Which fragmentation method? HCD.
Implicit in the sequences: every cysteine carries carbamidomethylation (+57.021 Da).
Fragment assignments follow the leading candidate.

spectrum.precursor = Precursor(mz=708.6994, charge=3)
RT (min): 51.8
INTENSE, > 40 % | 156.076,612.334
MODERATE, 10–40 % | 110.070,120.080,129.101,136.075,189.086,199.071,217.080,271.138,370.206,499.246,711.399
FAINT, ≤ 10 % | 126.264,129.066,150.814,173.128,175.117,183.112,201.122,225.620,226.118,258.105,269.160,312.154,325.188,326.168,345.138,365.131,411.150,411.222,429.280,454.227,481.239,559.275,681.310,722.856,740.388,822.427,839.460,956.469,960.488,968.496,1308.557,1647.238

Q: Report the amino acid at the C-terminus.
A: Histidine (H)

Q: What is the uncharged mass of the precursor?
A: 2123.076 Da, the result of (m/z minus 1.00728) times 3.

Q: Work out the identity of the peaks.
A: y1 (156.08); y2 (269.16); y4 (499.25); y5 (612.33); y6 (711.40); y7 (839.46); y8 (968.50); b3 (271.14); b4 (370.21); b7 (740.39); b9 (956.47); y7-NH3 (822.43); y7-H2O 2+ (411.22); b5-NH3 (481.24); a2 (129.10); internal LS-CO (173.13); internal LS-H2O (183.11); internal SE-CO (189.09); internal SE-H2O (199.07); internal LS (201.12); internal SE (217.08); internal QE (258.11); internal SEQ (345.14); immonium H (110.07)

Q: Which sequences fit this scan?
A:
* VGNVQELSELSEQVLETLH [very high, 99%]

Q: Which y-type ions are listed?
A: y1, y2, y4, y5, y6, y7 and y8.

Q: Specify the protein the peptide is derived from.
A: Collagen alpha-3(VI) chain (COL6A3, P12111), residues 1799 to 1817.

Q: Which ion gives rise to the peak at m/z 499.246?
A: At m/z 499.246: y4, corresponding to the last 4 residues (ETLH), charge 1+.